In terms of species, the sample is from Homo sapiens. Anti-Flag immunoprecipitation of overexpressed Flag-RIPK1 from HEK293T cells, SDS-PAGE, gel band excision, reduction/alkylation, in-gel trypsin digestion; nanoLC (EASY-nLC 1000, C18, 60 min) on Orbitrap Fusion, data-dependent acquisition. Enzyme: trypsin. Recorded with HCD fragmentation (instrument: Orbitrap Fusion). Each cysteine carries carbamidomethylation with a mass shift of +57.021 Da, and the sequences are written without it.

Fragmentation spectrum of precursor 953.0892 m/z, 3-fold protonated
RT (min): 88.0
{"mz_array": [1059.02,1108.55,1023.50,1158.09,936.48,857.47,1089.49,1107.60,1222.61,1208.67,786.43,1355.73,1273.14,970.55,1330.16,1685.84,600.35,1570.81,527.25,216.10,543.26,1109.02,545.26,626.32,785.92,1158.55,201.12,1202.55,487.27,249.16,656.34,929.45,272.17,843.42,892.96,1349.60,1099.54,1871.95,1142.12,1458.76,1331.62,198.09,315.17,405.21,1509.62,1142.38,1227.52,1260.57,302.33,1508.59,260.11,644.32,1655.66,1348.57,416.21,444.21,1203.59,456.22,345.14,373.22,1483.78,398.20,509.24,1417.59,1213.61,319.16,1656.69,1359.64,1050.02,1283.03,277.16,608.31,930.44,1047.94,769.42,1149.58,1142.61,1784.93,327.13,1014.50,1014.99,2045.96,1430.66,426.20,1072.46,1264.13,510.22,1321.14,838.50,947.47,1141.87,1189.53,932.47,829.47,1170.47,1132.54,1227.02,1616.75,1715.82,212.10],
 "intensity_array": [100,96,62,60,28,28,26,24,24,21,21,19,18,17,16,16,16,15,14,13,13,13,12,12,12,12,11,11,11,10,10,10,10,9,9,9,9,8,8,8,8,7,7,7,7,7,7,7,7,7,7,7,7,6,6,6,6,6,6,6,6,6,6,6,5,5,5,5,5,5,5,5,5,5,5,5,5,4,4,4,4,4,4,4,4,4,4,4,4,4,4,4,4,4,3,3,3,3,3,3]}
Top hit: IYQLMDHSNMDCFICCILSHGDK [probable, 90%]
Mods: only the fixed ones
Theoretical neutral mass: 2856.2162 Da
Explained intensity: 12%
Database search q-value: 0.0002
Observed mass: 2856.246 Da
Identified fragments:
- y9, 1089.49
- y5, 543.26
- a2, 249.16
- y6, 656.34
- y8, 929.45
- y11-H2O, 1331.62
- b3, 405.21
- y20 2+ 13C, 1227.52
- b12, 1508.59
- b13, 1655.66
- b11, 1348.57
- y4, 456.22
- y3, 319.16
- b2, 277.16
- y7, 769.42
- y9-NH3, 1072.46
- y19 2+, 1170.47
- y20 2+, 1227.02